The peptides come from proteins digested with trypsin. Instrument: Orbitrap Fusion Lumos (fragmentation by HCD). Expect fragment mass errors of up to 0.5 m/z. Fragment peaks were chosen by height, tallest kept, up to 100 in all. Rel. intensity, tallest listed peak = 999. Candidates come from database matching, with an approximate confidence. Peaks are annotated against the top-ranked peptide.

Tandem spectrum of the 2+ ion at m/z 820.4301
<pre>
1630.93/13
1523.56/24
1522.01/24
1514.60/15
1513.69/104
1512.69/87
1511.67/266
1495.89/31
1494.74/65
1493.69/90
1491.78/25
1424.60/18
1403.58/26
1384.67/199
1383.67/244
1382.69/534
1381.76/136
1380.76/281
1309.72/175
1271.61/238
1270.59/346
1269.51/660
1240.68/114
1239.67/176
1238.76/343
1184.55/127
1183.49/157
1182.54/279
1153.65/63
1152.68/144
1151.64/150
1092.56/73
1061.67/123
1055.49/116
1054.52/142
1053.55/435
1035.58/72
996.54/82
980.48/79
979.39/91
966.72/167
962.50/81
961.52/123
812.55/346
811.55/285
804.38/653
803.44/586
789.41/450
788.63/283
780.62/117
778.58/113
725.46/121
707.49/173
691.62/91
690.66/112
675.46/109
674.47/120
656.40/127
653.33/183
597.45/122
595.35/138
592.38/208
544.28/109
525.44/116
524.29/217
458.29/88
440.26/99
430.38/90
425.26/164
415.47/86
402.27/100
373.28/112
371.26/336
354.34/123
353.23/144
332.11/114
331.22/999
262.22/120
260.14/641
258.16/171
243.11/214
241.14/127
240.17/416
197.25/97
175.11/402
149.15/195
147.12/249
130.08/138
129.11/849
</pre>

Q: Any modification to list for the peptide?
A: No.

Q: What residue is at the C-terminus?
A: K (lysine).

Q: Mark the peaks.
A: 147.12 is y1, 260.14 is y2, 331.22 is y3, 725.46 is y7, 812.55 is y8, 1269.51 is y11, 243.11 is b2, 371.26 is b3, 1309.72 is b11, 1493.69 is b13, 129.11 is y1-H2O, 707.49 is y7-H2O, 353.23 is b3-H2O, 458.29 is a4 or b7++, 1380.76 is b12 or y12-NH3, 811.55 is precursor-H2O++, 1270.59 is y11 M+1, 1494.74 is b13 M+1

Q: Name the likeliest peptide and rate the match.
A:
- IEQDWRSTVHGALK (95%)

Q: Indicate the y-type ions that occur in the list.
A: y1, y2, y3, y7, y8 and y11.

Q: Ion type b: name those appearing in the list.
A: b2, b3, b11 and b13.

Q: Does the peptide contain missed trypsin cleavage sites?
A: 1 altogether: after R6.

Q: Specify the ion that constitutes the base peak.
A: That's y3 at m/z 331.22, in other words the last 3 residues (ALK), charge 1+.